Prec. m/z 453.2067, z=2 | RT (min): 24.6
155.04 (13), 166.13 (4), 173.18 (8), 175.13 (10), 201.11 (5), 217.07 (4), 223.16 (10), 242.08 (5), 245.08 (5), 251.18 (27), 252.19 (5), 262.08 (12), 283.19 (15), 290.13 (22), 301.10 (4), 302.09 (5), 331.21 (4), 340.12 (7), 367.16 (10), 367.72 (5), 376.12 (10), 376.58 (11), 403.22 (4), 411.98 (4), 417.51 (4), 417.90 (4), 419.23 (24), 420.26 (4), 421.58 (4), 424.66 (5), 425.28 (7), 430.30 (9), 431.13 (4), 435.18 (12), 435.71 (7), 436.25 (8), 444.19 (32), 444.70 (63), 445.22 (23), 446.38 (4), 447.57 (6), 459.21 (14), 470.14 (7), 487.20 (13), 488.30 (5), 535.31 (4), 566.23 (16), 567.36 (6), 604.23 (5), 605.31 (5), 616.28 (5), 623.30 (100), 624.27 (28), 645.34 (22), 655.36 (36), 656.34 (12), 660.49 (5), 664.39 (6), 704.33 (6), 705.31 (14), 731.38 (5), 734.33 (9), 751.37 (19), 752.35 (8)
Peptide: GPQGFEDR (99%)
Mods: none
Monoisotopic mass: 904.4039 Da
Precursor error: -5.6 ppm
Share of listed intensity explained: 53%
From protein: Alpha-glucosidase (AB1Y20_009130, A0AB34K0R0)
Position in protein: 53-60
Neutral mass: 904.399 Da
Fragment ions: 155.04 [b2], 175.13 [y1], 283.19 [b3], 290.13 [y2], 340.12 [b4], 376.12 [y6++], 419.23 [y3], 420.26 [y3 iso1], 444.70 [precursor-H2O++], 459.21 [a5], 470.14 [b5-NH3], 487.20 [b5], 488.30 [b5 iso1], 566.23 [y4], 567.36 [y4 iso1], 605.31 [y5-H2O], 616.28 [b6], 623.30 [y5], 624.27 [y5 iso1], 731.38 [b7], 734.33 [y6-NH3], 751.37 [y6], 752.35 [y6 iso1]

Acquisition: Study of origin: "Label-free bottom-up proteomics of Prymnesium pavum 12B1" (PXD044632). The material is from Prymnesium parvum. Sample conditions: strain: 12B1; material: lyophilized cell pellet; extract: tryptic peptides (urea/SDS lysate). Protease used: trypsin. Fragment spectra were generated by CID and measured on Orbitrap Fusion. Expect fragment mass errors of up to 0.5 m/z.